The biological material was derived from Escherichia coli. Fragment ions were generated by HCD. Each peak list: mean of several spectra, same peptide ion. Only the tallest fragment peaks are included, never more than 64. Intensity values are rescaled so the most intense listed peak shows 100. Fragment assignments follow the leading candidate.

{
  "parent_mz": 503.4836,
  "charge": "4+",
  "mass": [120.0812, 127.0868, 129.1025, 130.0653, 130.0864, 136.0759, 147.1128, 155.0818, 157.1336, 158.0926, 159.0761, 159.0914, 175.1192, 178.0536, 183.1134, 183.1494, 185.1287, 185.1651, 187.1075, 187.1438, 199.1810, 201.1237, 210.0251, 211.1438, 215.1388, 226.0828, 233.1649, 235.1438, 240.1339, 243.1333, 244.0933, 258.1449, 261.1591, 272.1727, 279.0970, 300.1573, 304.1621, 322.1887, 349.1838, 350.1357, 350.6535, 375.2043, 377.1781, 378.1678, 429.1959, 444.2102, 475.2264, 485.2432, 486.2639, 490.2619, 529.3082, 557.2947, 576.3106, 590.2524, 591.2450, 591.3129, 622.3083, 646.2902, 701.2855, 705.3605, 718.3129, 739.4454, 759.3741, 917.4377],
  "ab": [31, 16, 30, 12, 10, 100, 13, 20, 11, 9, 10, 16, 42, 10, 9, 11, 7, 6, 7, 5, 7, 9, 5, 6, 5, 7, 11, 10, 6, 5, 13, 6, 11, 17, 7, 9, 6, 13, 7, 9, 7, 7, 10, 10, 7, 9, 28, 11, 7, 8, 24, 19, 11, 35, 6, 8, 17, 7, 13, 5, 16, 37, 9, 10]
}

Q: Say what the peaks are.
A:
m/z 175.12: y1 +R
m/z 322.19: y2 +F
m/z 485.24: y3 +Y
m/z 243.13: y3++
m/z 622.31: y4 +H
m/z 759.37: y5 +H
m/z 917.44: y7 +SA
m/z 646.29: y11++
m/z 258.14: b2 +KE
m/z 444.21: b4 +DA
m/z 557.29: b5 +I
m/z 158.09: y1-NH3
m/z 240.13: b2-H2O
m/z 226.08: internal GGE-H2O
m/z 244.09: internal GGE
m/z 300.16: internal DAI
m/z 429.20: internal EDAI
m/z 120.08: imm. F
m/z 136.08: imm. Y

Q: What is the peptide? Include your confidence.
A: KEDAIYGGEMSAHHYFR
Certainty: 0.99

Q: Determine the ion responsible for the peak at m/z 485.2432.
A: What appears at m/z 485.2432 is y3, namely the last 3 residues (YFR), charge 1+.

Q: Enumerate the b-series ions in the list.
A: b2, b4 and b5.

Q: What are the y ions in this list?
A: y1, y2, y3, y4, y5, y7 and y11.